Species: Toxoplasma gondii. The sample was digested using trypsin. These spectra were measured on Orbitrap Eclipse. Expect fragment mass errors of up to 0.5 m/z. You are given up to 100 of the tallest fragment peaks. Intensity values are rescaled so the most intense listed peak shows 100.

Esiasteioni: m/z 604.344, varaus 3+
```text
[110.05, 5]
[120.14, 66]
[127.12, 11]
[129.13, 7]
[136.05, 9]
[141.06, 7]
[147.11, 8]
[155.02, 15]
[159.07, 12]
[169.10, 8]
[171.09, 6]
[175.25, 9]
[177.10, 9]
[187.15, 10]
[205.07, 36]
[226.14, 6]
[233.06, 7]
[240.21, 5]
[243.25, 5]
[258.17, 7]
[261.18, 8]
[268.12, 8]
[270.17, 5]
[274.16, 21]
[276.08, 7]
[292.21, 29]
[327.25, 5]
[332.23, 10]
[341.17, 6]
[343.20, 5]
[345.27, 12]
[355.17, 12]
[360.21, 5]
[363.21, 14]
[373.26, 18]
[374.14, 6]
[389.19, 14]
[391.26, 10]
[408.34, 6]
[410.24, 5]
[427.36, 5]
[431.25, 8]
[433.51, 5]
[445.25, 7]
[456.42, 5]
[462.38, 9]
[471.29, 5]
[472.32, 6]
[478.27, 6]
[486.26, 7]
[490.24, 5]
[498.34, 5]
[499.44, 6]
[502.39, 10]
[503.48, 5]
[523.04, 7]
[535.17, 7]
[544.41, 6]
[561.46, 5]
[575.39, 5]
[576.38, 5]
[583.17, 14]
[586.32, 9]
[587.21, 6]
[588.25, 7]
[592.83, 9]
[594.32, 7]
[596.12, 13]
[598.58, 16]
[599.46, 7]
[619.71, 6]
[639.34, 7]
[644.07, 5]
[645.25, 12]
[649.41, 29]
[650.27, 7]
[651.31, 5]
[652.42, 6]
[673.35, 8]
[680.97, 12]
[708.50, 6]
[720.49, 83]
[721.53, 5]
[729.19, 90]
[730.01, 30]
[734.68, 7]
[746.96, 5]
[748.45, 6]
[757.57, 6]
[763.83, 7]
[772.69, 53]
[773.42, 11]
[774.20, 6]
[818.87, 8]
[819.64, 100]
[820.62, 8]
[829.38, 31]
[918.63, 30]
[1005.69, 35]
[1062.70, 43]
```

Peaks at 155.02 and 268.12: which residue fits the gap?
A difference of 113.10 is observed; it matches leucine or isoleucine (L/I), residue mass 113.08.

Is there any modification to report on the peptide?
Nope.

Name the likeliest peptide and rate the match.
GPLSPATLASILPDFRR - 0.99

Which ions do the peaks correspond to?
imm F (120.14) | a2+ (127.12) | b2+ (155.02) | y1+ (175.25) | b3+ (268.12) | b4+ (355.17) | y3+ (478.27) | y8++ (502.39) | y10++ (594.32) | parent-H2O+++ (598.58) | y11++ (645.25) | y5-NH3+ (673.35) | y13++ (729.19) | y14++ (772.69) | y15++ (829.38)

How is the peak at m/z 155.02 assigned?
The signal at m/z 155.02 corresponds to b2+, namely the first 2 residues (GP), charge 1+.

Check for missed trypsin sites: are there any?
Count: 1. Location: after R16.

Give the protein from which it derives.
Uncharacterized protein (TGME49_292975, A0A125YQR9), residues 358 to 374.

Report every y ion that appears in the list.
y1, y3, y8, y10, y11, y13, y14 and y15.